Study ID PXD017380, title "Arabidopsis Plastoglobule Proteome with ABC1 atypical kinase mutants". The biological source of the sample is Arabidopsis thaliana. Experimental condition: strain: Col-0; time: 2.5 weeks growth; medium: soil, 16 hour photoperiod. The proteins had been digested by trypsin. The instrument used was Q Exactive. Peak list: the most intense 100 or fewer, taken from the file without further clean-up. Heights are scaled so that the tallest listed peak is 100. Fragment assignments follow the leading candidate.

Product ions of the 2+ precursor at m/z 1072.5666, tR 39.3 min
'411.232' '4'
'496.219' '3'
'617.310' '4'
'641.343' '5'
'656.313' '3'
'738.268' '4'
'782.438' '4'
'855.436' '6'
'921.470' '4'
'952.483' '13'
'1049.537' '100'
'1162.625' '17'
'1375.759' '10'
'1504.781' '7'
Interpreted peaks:
mz,ion
411.232,b4
641.343,b6
855.436,y7
952.483,y8
1049.537,y9
1162.625,y10
1375.759,y13
Proposed sequence: IAEPVMGAGGVIPPPATYFEK
P(correct): 0.90
Close rivals: n/a
Mods: none
Chemical formula: C100H154N22O28S
Calculated monoisotopic mass: 2143.1024 Da
Mass error: +7.6 ppm
Share of listed intensity explained: 85%
Cleavages seen: 7 of 20
Observed mass: 2143.119 Da
Order not fixed by the main ion series: I1-P4, V5-M6, G7-A8, G9-V11, P15-K21